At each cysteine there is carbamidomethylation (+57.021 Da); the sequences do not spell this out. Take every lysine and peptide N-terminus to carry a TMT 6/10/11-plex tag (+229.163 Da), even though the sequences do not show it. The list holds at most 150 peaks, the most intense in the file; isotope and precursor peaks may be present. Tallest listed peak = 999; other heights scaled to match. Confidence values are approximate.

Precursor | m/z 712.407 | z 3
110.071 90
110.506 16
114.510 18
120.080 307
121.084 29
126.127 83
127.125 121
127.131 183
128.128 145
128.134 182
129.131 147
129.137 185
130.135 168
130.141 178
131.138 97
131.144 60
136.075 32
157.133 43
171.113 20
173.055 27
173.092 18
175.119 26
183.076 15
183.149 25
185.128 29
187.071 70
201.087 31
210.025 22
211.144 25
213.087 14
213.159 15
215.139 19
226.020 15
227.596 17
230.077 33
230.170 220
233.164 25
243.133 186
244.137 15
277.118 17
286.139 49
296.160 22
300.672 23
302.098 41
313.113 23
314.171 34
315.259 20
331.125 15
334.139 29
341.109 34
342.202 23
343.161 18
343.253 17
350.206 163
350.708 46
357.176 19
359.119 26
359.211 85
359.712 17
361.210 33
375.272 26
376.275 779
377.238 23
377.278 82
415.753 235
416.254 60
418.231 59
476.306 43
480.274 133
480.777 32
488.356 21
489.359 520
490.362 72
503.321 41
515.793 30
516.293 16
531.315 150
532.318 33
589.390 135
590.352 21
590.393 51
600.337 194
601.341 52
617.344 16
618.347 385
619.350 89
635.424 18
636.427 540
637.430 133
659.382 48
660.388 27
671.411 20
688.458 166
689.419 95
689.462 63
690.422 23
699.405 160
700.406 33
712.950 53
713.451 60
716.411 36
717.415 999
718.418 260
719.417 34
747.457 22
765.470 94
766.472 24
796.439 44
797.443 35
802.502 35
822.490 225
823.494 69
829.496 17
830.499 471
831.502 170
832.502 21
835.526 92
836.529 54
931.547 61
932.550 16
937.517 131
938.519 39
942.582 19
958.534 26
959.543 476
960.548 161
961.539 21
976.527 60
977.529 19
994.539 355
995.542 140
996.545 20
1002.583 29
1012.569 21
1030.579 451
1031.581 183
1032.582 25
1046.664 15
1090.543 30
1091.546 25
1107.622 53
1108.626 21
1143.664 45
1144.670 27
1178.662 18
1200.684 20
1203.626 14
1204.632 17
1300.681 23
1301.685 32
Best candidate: FVLVFPLMYHSLNGIR (90%)
Modifications: only the fixed ones | Molecular formula: C100[13C]4H160N23[15N]O22S | Calculated mass: 2134.1964 Da | Explained intensity: 23% | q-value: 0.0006 | Order taken from the database: M8-Y9, S11-I15
Fragment matches: immonium F (120.08) | whole tag (230.17) | tag reporter (129.14) | tag reporter (127.13) | tag reporter (128.13) | tag reporter (130.14) | tag reporter (130.14) | b4 (688.46) | tag reporter (129.13) | tag reporter (128.13) | b3 (589.39) | tag reporter (127.13) | tag reporter (131.14) | b5 (835.53) | immonium H (110.07) | tag reporter (126.13) | b4 isotope (689.46) | tag reporter (131.14) | b5 isotope (836.53) | b3 isotope (590.39) | y6 (659.38) | y7 (796.44) | b2 (476.31) | y7 isotope (797.44) | immonium Y (136.08) | y11 isotope (1301.69) | y9 (1090.54) | immonium F isotope (121.08) | y6 isotope (660.39) | y1 (175.12) | y9 isotope (1091.55) | b1 (377.24) | y11 (1300.68) | y10 isotope (1204.63) | y10 (1203.63)

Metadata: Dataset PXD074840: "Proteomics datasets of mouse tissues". Derived from Mus musculus. Sample conditions: strain: C57BL/6N; sex: male and female mixed in TMT set. Digested with trypsin. Instrument used: Orbitrap Exploris 240. Fragmentation used: HCD.